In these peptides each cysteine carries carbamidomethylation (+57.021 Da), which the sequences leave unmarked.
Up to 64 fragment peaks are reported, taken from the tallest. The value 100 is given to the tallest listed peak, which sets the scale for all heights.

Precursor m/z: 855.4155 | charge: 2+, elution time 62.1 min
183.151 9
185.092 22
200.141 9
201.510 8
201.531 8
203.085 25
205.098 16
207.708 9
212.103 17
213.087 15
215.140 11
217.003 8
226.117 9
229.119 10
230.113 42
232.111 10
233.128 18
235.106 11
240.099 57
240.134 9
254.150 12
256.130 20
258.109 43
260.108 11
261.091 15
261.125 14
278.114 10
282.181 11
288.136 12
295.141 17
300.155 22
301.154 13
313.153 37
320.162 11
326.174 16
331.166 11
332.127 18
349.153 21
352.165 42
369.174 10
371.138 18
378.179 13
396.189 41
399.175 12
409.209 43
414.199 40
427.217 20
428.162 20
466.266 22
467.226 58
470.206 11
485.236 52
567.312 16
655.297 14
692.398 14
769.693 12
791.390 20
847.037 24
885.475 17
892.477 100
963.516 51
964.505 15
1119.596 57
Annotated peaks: 466.266 y4, 567.312 y5 +T, 892.477 y8 +PDL, 963.516 y9 +A, 1119.596 y11 +GV, 203.085 b2 +AM, 332.127 b3 +E, 200.141 y2-18, 288.136 internal-MGV, 320.162 internal-TFA, 326.174 internal-PDL, 427.217 internal-PDLT
Putative peptide: AMEQMGVAPDLTTFAK
Certainty: 0.90
Modified residues: none
Chemical formula: C74H120N18O24S2
Explained intensity: 26%
Bonds covered: 7 of 15
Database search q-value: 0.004
Measured neutral mass: 1708.816 Da

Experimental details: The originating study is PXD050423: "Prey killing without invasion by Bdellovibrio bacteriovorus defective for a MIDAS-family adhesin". For digestion, trypsin was used. Note that the data were acquired on Q Exactive with HCD fragmentation.